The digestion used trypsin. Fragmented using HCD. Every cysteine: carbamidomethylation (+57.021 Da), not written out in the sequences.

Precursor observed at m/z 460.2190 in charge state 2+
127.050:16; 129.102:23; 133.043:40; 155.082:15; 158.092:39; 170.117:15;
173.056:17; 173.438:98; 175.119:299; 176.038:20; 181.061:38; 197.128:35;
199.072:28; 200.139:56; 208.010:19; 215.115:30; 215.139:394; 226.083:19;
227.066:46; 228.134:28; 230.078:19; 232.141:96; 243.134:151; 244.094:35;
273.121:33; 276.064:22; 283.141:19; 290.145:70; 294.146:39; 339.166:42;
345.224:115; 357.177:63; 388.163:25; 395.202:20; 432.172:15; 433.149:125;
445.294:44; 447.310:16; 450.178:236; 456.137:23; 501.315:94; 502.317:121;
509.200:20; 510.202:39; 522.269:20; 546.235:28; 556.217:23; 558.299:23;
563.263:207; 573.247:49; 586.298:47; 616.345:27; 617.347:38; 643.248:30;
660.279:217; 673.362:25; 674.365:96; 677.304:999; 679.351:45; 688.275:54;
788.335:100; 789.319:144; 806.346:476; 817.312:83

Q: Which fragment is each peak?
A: y1 175.119, y2 290.145, y3 450.178, y4 563.263, y5 677.304, y6 806.346, b2 243.134, b3 357.177, y1-NH3 158.092, y2-NH3 273.121, y3-NH3 433.149, y4-NH3 546.235, y5-NH3 660.279, y6-H2O 788.335, y6-NH3 789.319, b3-H2O 339.166, a2 215.139, internal NL-CO 200.139, internal EN-H2O 226.083, internal NL 228.134, internal EN 244.094, internal CD 276.064, internal NLC 388.163, imm(C(cam)) 133.043

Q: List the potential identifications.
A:
  LENLCDR: 99%

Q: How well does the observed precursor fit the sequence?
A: The m/z calculates to 460.2187, so the error is +0.6 ppm.

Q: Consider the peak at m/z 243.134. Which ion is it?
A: Assignment for m/z 243.134: b2, i.e. the first 2 residues (LE), charge 1+.

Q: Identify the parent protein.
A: Centriolar satellite-associated tubulin polyglutamylase complex regulator 1 (Cstpp1, Q8BHR8), residues 206 to 212.

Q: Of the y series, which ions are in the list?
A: y1, y2, y3, y4, y5 and y6.